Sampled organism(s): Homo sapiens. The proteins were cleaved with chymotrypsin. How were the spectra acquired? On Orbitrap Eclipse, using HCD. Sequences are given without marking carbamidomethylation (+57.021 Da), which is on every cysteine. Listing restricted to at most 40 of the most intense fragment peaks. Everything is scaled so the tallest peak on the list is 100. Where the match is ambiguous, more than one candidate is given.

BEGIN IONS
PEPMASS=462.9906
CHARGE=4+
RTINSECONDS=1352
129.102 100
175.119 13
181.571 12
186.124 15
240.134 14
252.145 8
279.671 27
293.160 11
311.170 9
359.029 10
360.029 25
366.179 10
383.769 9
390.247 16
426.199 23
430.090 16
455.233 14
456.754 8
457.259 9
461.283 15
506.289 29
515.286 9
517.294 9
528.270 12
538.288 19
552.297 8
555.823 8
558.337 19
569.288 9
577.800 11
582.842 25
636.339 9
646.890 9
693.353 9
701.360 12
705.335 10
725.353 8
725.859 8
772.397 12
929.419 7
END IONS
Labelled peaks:
* 175.119 = y1
* 390.247 = y3
* 461.283 = y4
* 558.337 = y5
* 279.671 = y5++
* 538.288 = y9++
* 725.353 = y12++
* 186.124 = b2
* 515.286 = b5
* 506.289 = y9-CH4SO++
* 693.353 = y12-CH4SO++
* 725.859 = y12++ isotope
Proposed sequence: GKLTDCVVM[Oxidation]RDPASKR (99%)
Elemental formula: C75H133N25O25S2
Share of listed intensity explained: 31%
Cleavages seen: 8 of 15
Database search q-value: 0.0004
Protein match: Heterogeneous nuclear ribonucleoproteins A2/B1 (HNRNPA2B1, P22626)
Location: 45-60
Observed mass: 1847.933 Da
Specificity: one end was not made by the enzyme
Order not fixed by the main ion series: G1-K2, L3-T4, C6-V7, V8-D11, S14-K15